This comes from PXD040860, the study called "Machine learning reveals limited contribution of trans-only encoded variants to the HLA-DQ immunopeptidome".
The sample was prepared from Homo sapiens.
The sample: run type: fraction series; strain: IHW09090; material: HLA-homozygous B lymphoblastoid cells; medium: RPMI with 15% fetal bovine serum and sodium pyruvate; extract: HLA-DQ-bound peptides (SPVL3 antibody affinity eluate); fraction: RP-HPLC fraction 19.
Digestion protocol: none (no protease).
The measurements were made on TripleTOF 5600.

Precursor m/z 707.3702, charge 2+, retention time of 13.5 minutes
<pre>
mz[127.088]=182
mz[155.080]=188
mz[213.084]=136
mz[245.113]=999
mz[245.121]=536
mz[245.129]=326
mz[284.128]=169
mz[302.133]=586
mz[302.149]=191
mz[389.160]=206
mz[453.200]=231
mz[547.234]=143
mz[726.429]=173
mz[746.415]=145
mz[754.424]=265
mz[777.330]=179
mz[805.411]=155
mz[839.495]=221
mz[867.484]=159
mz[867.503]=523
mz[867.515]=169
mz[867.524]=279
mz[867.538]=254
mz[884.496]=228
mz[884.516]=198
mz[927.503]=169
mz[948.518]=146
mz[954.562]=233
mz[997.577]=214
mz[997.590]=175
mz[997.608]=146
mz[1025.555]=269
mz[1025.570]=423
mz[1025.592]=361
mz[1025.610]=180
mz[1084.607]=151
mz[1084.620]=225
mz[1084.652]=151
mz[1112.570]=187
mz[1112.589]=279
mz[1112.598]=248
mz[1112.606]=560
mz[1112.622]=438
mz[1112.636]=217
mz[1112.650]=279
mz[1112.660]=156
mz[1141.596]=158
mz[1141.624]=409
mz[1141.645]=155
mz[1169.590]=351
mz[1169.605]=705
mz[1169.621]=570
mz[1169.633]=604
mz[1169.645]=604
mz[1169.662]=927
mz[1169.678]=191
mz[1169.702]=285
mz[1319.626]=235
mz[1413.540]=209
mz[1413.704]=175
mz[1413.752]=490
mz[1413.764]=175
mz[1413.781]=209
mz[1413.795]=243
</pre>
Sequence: AVDIRAGAISASGPE
ID confidence: fairly high, 90%
Elemental formula: C59H100N18O22; Mass error: -0.1 ppm; Share of listed intensity explained: 29%; Species: Homo sapiens; Measured neutral mass: 1412.726 Da; Residues whose order the peaks leave open: A1-A8, S10-A11, P14-E15
Fragment assignments:
245.113: y_2
284.128: y_3-H2O
302.133: y_3
389.160: y_4
547.234: y_6
726.429: a_8
754.424: b_8
867.503: b_9
997.577: a_11
1025.570: b_11
1084.607: a_12
1112.606: b_12
1141.624: a_13
1169.633: b_13